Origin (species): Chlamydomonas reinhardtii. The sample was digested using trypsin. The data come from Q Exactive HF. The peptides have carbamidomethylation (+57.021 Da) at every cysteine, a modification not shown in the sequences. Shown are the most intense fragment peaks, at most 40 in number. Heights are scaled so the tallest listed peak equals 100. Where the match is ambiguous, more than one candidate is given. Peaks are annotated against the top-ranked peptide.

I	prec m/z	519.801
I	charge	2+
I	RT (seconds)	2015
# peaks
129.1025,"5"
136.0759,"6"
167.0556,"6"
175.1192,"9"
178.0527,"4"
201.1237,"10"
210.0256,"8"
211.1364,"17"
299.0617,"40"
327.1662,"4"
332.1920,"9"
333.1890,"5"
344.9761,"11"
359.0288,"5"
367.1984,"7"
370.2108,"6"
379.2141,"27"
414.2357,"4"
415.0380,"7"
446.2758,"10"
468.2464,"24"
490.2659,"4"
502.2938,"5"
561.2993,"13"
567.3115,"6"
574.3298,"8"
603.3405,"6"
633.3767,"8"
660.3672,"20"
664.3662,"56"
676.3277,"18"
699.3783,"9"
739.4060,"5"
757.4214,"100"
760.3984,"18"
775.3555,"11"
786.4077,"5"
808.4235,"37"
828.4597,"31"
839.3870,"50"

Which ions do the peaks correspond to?
- y4+, 332.1920
- y6+ +AV, 502.2938
- y7+ +T, 603.3405
- y8+ +G, 660.3672
- y9+ +P, 757.4214
- y9++, 379.2141
- y10+ +A, 828.4597
- y1-H2O+, 129.1025
- y2-NH3+, 201.1237
- y5-NH3+, 414.2357
- y9-H2O+, 739.4060
- y9-H2O++, 370.2108
- internal APGT, 327.1662

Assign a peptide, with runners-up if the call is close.
LPAPGTAVGGAK [near certain, 99%]
Likely also present: EVGSPVTGYK/2 at m/z 518.77, with y3+ 367.1984, y4+ 468.2464, y5+ 567.3115, y6+ 664.3662, y8+ 808.4235